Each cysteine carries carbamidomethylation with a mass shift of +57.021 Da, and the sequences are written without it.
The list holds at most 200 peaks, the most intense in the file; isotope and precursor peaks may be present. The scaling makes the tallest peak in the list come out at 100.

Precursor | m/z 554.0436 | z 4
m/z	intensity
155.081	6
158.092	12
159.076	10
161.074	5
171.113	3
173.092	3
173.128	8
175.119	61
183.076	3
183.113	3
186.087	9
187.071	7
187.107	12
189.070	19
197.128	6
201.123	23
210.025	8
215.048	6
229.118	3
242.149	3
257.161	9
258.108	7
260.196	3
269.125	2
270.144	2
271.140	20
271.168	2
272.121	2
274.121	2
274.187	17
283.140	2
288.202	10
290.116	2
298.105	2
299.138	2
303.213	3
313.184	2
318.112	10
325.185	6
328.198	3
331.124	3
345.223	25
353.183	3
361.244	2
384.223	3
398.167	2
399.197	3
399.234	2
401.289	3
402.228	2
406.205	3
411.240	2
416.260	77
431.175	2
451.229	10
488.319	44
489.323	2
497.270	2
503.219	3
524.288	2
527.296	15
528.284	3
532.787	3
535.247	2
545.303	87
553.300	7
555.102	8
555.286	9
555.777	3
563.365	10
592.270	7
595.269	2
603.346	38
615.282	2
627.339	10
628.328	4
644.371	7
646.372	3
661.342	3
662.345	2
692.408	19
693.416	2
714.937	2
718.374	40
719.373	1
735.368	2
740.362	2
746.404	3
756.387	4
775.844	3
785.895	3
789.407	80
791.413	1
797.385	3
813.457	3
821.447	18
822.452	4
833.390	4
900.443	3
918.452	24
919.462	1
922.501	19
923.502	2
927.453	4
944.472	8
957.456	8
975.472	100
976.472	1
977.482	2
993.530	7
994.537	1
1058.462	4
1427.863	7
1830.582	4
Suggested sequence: AAQLKDEGNKALSAGDVEAAVR
Estimated confidence: 99%
Alternatives: none found
PTMs: none
Molecular formula: C92H157N29O34
Mass error: +0.2 ppm
Bonds covered: 11 of 21
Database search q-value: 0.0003
Neutral mass: 2212.145 Da
Order not fixed by the main ion series: A1-Q3, K5-D6, G8-N9, K10-D16
Assigned peaks: 545.303 y5+, 416.260 y4+, 175.119 y1+, 345.223 y3+, 271.140 b3+, 274.187 y2+, 527.296 y5-H2O+, 158.092 y1-NH3+, 627.339 b6+, 257.161 y2-NH3+, 957.456 y10-NH3+, 644.371 y6+, 927.453 b9+, 756.387 b7+, 242.149 int. AAV, 384.223 b4+, 331.124 int. SAGD, 328.198 y3-NH3+, 272.121 int. GDV, 399.234 y4-NH3+, 313.184 int. AQL
Probably co-isolated: MGEADDSLLR/2 at m/z 553.76, with 189.070 b2+, 288.202 y2+, 318.112 b3+, 401.289 y3+, 488.319 y4+, 603.346 y5+, 718.374 y6+, 789.407 y7+, 918.452 y8+, 975.472 y9+

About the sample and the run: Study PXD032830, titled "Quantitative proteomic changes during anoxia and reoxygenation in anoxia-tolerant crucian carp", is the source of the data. Sample details: organism: Carassius carassius. Proteins were digested with trypsin. The spectra were recorded on Q Exactive.